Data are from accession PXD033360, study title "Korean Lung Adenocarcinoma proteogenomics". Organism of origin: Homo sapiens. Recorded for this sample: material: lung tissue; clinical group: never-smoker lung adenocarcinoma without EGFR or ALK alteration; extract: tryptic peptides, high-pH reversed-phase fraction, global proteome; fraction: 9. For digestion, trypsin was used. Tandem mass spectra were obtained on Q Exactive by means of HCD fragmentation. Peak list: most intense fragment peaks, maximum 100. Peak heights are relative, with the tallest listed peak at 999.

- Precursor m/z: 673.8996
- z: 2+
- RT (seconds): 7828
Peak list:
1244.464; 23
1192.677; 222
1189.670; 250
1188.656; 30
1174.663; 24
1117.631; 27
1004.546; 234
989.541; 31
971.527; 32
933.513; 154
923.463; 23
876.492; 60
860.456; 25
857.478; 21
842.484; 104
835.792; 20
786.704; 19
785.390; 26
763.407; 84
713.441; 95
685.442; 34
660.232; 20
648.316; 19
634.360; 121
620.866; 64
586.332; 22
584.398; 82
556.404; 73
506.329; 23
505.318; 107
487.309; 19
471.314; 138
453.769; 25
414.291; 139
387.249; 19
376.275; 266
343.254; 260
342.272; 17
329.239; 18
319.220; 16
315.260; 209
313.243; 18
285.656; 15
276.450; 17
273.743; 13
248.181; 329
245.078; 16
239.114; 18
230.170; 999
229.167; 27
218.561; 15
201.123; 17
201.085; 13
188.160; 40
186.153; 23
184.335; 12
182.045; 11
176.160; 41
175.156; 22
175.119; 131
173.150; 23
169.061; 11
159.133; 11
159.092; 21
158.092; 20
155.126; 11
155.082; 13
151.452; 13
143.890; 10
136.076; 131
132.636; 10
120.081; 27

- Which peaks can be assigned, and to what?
  376.28 -> y1 +K(tmt); 505.32 -> y2 +E; 634.36 -> y3 +E; 763.41 -> y4 +E; 876.49 -> y5 +L; 933.51 -> y6 +G; 1004.55 -> y7 +A; 343.25 -> b1 +(tmt)-I; 414.29 -> b2 +A; 471.31 -> b3 +G; 584.40 -> b4 +L; 713.44 -> b5 +E; 842.48 -> b6 +E; 971.53 -> b7 +E; 487.31 -> y2-H2O; 315.26 -> a1; 556.40 -> a4; 685.44 -> a5; 230.17 -> cleaved tag

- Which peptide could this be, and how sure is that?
  1. (tmt)-IAGLEEEK(tmt) | 99%

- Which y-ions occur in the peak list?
  y1, y2, y3, y4, y5, y6 and y7.